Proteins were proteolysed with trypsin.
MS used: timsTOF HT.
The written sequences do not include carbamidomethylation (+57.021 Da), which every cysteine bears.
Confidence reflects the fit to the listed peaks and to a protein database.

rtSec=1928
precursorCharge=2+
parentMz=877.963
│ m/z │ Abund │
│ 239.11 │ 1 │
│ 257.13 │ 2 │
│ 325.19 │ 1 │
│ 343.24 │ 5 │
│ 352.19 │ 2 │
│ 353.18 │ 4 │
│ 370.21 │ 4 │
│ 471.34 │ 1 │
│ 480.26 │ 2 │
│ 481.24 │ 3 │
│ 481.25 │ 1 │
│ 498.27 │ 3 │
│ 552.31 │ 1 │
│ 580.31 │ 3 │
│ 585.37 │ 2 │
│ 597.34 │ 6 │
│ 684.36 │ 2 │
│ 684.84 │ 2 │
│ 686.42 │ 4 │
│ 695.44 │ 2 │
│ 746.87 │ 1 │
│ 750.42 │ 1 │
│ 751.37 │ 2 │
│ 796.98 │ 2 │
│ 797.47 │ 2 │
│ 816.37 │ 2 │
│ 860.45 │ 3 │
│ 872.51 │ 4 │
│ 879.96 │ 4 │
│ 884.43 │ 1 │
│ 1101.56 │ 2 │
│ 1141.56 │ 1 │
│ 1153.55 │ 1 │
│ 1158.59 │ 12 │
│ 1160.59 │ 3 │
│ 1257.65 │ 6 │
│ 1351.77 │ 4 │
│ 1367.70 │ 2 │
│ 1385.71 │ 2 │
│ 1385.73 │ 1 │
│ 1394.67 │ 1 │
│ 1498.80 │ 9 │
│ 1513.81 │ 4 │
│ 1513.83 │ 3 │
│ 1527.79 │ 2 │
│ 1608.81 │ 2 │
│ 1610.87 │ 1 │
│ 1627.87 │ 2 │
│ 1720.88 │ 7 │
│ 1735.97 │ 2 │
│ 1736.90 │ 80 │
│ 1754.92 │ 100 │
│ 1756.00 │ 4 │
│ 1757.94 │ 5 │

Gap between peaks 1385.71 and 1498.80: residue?
A difference of 113.09 is observed; it matches leucine or isoleucine (L/I), residue mass 113.08.

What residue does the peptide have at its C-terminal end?
Lysine (K)

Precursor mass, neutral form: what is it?
First m/z − 1.00728, then × 2: 1753.911 Da.

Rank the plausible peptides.
QQIQVGNDWTNKPVK
Certainty: very strong

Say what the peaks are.
239.11: b2-H2O; 257.13: b2; 343.24: y3; 352.19: b3-H2O; 353.18: b3-NH3; 370.21: b3; 471.34: y4; 480.26: b4-H2O; 481.24: b4-NH3; 498.27: b4; 580.31: b5-NH3; 585.37: y5; 597.34: b5; 684.36: y12-H2O²⁺; 684.84: y12-NH3²⁺; 686.42: y6; 746.87: b13-NH3²⁺; 751.37: b7-NH3; 872.51: y7; 1101.56: y9; 1141.56: y10-NH3; 1153.55: b10-NH3; 1158.59: y10; 1257.65: y11; 1367.70: y12-H2O; 1385.71: y12; 1394.67: b12-H2O; 1498.80: y13; 1608.81: b14; 1754.92: parent